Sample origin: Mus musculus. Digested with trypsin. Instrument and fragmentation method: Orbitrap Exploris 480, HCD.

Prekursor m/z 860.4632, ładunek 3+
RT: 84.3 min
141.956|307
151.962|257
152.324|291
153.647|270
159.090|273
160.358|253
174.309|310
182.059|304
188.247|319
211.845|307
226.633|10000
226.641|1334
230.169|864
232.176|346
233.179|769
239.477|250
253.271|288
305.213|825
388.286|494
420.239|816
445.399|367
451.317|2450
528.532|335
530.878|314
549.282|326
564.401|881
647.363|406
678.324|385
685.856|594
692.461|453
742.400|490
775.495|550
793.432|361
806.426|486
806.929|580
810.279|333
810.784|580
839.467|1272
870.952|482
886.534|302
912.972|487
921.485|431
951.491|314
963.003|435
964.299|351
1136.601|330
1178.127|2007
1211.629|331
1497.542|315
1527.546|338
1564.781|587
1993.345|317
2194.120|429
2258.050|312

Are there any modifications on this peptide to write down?
Yes, report a TMTpro tag on the N-terminus, a TMTpro tag on K4, oxidation on M10 and a TMTpro tag on K13.

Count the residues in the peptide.
Length: 13 residues.

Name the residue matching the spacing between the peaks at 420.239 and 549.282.
Gap: 129.043 | Match: glutamate (E) | Residue mass: 129.043

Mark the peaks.
451.32  y1
564.40  y2
692.46  y3
420.24  b1
549.28  b2
678.32  b3
685.86  b6^2
742.40  b7^2
806.43  b8^2
870.95  b9^2
775.50  y4-CH4SO
305.21  whole tag
806.93  b8^2 M+1

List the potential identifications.
(tmtpro)-DEEK(tmtpro)MELQEM(ox)QLK(tmtpro), 0.99